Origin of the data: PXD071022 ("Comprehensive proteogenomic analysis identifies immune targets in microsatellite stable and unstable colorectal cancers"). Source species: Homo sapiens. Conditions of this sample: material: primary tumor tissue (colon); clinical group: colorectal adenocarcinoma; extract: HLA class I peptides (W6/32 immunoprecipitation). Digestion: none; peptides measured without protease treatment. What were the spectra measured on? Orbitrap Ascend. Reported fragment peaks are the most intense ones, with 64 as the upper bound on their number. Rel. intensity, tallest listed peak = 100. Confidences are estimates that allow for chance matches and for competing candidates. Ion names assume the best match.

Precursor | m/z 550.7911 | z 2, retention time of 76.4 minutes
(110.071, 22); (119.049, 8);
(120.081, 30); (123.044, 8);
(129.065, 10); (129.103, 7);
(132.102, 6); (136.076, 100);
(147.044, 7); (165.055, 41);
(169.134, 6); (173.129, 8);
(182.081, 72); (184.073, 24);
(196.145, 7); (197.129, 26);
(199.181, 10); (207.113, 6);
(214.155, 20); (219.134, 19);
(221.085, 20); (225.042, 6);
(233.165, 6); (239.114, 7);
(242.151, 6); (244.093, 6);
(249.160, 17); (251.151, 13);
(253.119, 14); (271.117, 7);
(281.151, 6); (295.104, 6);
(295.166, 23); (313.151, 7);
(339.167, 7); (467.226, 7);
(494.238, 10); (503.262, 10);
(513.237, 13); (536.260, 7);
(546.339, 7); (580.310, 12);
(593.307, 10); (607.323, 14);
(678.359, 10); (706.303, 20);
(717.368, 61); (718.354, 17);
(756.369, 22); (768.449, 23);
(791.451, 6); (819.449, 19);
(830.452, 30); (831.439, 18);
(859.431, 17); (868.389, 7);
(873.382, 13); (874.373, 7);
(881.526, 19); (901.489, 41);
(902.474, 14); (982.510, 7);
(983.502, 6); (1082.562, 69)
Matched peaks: 182.081 y1+ +Y; 253.119 y2+ +A; 503.262 y4+ +HL; 859.431 y7+ +NEL; 242.151 b2+ +QI; 339.167 b3-NH3+; 467.226 b4-H2O+; 580.310 b5-H2O+; 717.368 b6-H2O+; 718.354 b6-NH3+; 830.452 b7-H2O+; 831.439 b7-NH3+; 901.489 b8-H2O+; 902.474 b8-NH3+; 214.155 a2+; 244.093 NE internal; 251.151 LH internal; 494.238 NELH internal; 110.071 H immonium; 136.076 Y immonium
What it could be:
* QINELHLAY 99%
Mods: none
Chemical formula: C50H77N13O15
Monoisotopic mass: 1099.5662 Da
Mass error: +1.3 ppm
Backbone bonds with an ion: 4 of 8
Source protein: Ankyrin repeat and SOCS box protein 3 (ASB3, Q9Y575)
Protein's organism: Homo sapiens
Measured neutral mass: 1099.568 Da
Residues the ladder does not order: Q1-I2, N3-L5, H6-L7